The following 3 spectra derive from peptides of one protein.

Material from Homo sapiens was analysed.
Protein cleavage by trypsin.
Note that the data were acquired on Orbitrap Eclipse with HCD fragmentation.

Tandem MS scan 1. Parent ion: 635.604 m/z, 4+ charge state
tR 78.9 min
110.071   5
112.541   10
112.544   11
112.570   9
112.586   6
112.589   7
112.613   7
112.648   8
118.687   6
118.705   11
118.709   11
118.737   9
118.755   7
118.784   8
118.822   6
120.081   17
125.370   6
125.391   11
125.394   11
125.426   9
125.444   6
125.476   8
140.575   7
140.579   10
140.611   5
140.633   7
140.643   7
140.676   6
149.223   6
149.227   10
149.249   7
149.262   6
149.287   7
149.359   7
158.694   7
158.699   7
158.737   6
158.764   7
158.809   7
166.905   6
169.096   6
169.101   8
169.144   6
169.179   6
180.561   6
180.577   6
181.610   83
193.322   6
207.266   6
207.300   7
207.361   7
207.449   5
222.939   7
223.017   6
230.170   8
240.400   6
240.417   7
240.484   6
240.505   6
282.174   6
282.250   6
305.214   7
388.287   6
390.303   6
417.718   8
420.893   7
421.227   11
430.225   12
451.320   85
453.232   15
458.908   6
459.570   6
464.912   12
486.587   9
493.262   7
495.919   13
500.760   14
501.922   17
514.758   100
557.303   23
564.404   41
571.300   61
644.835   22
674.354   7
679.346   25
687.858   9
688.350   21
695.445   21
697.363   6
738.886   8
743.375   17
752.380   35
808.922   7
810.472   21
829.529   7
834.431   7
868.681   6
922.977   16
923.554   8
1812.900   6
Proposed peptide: [TMTpro]-REEDGHLFSQLLDMLK[TMTpro]
Estimated probability: 99%
Other possibilities: none found
Peak assignments:
mz,ion
514.76,b6^2+
451.32,y1
571.30,b7^2+
564.40,y2
752.38,b10^2+
679.35,b9-H2O^2+
644.84,b8^2+
695.45,y3
688.35,b9^2+
810.47,y4
743.38,b10-H2O^2+
120.08,immonium F
501.92,b10^3+
922.98,b13^2+
430.23,b8^3+
417.72,b4^2+
923.55,y5
305.21,tag ion
834.43,b4
808.92,b11^2+
110.07,immonium H

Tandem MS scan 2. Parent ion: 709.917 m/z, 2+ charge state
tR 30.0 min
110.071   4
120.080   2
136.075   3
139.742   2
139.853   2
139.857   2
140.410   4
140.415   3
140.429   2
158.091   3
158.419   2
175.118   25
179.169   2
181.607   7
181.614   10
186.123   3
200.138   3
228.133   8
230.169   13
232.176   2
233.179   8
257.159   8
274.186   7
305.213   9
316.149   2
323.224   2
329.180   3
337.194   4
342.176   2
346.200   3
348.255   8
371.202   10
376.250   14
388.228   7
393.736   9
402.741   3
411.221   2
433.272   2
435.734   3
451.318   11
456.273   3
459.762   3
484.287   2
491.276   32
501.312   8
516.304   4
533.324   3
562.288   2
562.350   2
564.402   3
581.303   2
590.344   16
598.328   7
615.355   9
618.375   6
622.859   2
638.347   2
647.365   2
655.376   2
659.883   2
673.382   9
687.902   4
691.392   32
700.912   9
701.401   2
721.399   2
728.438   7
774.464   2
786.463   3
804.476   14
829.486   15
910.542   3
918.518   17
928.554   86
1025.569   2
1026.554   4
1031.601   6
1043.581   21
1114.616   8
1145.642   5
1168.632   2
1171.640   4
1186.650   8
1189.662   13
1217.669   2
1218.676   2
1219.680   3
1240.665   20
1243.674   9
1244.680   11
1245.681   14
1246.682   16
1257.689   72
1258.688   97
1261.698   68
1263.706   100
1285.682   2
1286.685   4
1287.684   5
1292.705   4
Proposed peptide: [TMTpro]-ADVTINLNVR
Estimated probability: 99%
Other possibilities: none found
Peak assignments:
mz,ion
928.55,y8
691.39,b4
491.28,b2
175.12,y1
1043.58,y9
918.52,b6
590.34,b3
829.49,y7
376.25,b1
804.48,b5
371.20,y3-NH3
673.38,b4-H2O
305.21,tag ion
615.36,y5
700.91,precursor-H2O^2+
501.31,y4
257.16,y2-NH3
348.26,a1
728.44,y6
274.19,y2
388.23,y3
598.33,y5-NH3
1031.60,b7
1145.64,b8
1026.55,y9-NH3
329.18,internal TIN
786.46,b5-H2O
158.09,y1-NH3
910.54,y8-H2O
701.40,precursor-NH3^2+
484.29,y4-NH3
1025.57,y9-H2O
342.18,internal NLN
562.35,a3
316.15,internal DVT

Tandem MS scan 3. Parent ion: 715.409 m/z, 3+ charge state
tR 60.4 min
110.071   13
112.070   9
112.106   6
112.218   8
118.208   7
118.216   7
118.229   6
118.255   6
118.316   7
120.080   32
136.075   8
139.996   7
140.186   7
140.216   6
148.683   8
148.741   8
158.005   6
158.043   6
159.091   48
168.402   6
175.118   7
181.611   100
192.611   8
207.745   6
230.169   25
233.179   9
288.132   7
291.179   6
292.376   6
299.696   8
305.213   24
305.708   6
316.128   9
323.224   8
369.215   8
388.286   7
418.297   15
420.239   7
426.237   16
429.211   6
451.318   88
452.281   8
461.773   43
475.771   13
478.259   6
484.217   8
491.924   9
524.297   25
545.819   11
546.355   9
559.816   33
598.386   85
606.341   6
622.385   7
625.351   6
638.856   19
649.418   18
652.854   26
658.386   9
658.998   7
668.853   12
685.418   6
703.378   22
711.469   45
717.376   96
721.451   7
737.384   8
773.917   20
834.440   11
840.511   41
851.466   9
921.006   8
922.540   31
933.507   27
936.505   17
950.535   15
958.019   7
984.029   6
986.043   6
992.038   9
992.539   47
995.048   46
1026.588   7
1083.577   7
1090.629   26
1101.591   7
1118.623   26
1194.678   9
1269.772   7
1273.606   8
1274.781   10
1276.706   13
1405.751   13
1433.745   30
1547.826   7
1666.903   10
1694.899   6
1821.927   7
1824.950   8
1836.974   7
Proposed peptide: [TMTpro]-FRENVPAWEIFK[TMTpro]
Estimated probability: 99%
Other possibilities: none found
Peak assignments:
mz,ion
717.38,b9^2+
451.32,y1
598.39,y2
159.09,immonium W
711.47,y3
840.51,y4
559.82,b7^2+
120.08,immonium F
922.54,a5
1433.75,b9
933.51,b5-NH3
1118.62,b7
652.85,b8^2+
1090.63,a7
524.30,b6^2+
305.21,tag ion
773.92,b10^2+
426.24,b4^2+
950.54,b5
475.77,b5^2+
1405.75,a9
834.44,b4-NH3
851.47,b4
316.13,internal WE
1194.68,y7
484.22,internal PAWE
299.70,y2^2+
369.22,b3^2+
452.28,b1
1026.59,y5
288.13,internal WE-CO
1101.59,b7-NH3
429.21,internal WEI

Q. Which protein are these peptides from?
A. RNA helicase aquarius (AQR, O60306).

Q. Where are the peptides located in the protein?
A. FRENVPAWEIFK (102-113), REEDGHLFSQLLDMLK (291-306), ADVTINLNVR (537-546).

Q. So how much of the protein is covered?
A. 38 out of 1485 residues (3%).